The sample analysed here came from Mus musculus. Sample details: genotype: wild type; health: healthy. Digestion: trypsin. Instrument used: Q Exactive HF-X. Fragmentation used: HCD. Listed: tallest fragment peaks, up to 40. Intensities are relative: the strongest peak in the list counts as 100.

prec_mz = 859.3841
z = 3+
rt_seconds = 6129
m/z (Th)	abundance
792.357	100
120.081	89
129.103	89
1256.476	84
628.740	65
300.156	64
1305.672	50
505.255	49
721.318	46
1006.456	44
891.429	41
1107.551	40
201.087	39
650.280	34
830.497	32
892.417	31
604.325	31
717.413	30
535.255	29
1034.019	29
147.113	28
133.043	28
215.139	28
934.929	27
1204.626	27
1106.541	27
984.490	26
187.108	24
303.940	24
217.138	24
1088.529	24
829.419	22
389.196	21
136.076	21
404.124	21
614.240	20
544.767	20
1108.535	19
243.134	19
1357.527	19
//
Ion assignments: 147.113 -> y1 +K; 614.240 -> y4 +FC(+57.02)C(+57.02); 1256.476 -> y9; 628.740 -> y9^2; 1357.527 -> y10 +T; 892.417 -> b8; 1106.541 -> b10 +LT; 129.103 -> y1-H2O; 1088.529 -> b10-H2O; 544.767 -> b10-H2O^2; 300.156 -> EGL internal; 120.081 -> imm(F); 133.043 -> imm(C(cam)); 136.076 -> imm(Y)
Candidate: EKGYDEGLLTLTPEDWDFC(+57.02)C(+57.02)K
Confidence: 90%
Mods: carbamidomethylation on C19 and carbamidomethylation on C20; Error: +2.2 ppm; Share of listed intensity explained: 41%; Cleavages seen: 6 of 20; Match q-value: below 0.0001; Source protein: 5'-nucleotidase domain-containing protein 1 (Nt5dc1, Q8C5P5); Species: Mus musculus; Observed mass: 2575.130 Da; Order taken from the database: E1-L8, L9-T10, P13-D17, F18-C20
Likely co-fragmented peptide: MIKPFFHSLC(+57.02)DKYSNVVFLEVDVDDC(+57.02)QDVAADC(+57.02)EVK (5+), giving 535.255 -> y4; 650.280 -> y5; 721.318 -> y6; 792.357 -> y7; 891.429 -> y8; 1006.456 -> y9